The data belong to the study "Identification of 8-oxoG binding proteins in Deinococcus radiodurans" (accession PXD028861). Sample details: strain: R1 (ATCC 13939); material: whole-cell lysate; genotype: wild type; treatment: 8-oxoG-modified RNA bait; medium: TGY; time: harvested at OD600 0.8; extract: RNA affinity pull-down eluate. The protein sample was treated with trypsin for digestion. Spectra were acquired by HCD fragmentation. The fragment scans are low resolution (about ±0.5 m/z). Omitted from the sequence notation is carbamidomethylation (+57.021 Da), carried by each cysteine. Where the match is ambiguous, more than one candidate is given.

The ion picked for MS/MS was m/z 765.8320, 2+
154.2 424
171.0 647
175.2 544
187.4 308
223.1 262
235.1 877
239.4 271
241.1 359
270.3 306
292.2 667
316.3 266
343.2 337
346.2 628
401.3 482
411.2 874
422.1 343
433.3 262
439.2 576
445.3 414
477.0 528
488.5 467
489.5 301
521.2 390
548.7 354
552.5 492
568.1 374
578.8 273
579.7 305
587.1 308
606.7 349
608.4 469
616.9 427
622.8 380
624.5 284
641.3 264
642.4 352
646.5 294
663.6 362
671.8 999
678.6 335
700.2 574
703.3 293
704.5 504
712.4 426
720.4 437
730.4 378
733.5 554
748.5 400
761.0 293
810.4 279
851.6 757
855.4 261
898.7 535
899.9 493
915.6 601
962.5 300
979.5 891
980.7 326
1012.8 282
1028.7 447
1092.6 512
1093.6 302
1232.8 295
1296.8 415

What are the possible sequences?
SM(+15.99)GFIQENM(+15.99)DAQK
ID confidence: 0.99
Runners-up: none

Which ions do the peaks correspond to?
ion	m/z
b2	235.1
b3	292.2
y3	346.2
b4	439.2
b5	552.5
y5	608.4
y7	851.6
y8	979.5
y9	1092.6
y9 isotope	1093.6
y11	1296.8

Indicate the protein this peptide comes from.
Small ribosomal subunit protein uS4 (rpsD, Q9RSJ7), residues 150 to 162.